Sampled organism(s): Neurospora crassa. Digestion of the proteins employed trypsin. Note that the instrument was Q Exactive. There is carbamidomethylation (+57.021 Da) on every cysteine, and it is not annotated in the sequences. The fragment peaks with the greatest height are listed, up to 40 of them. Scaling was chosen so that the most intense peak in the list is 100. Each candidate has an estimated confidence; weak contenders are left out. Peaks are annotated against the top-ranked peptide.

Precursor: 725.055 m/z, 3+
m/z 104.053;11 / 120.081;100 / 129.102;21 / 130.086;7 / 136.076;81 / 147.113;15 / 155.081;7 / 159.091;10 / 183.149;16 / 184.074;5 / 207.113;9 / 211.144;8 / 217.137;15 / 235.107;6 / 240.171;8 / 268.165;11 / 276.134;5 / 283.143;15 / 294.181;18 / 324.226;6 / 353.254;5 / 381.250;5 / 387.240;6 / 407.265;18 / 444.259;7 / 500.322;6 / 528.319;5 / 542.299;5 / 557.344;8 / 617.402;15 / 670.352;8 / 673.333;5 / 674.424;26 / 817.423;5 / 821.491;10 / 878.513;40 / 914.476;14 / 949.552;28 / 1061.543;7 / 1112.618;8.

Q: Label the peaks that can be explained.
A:
104.053 imm(M)
120.081 imm(F)
129.102 y_1-H2O
130.086 y_1-NH3
136.076 imm(Y)
147.113 y_1
155.081 internal-GP
183.149 internal-PI-CO
207.113 internal-YA-CO
211.144 internal-PI
217.137 a_2
235.107 internal-YA
268.165 internal-GPI
276.134 internal-GAF
294.181 y_2
324.226 internal-PIL
381.250 internal-GPIL
407.265 y_3
617.402 y_5
673.333 b_6
674.424 y_6
821.491 y_7
878.513 y_8
914.476 b_9
949.552 y_9
1061.543 b_10
1112.618 y_10

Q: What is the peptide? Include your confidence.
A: MLKNEGIGAFYAGFGPILFK
Confidence in the match: 99%

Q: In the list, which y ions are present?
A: y1, y2, y3, y5, y6, y7, y8, y9 and y10.

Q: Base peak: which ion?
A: mz=120.081; ion=imm(F); description=the immonium ion of phenylalanine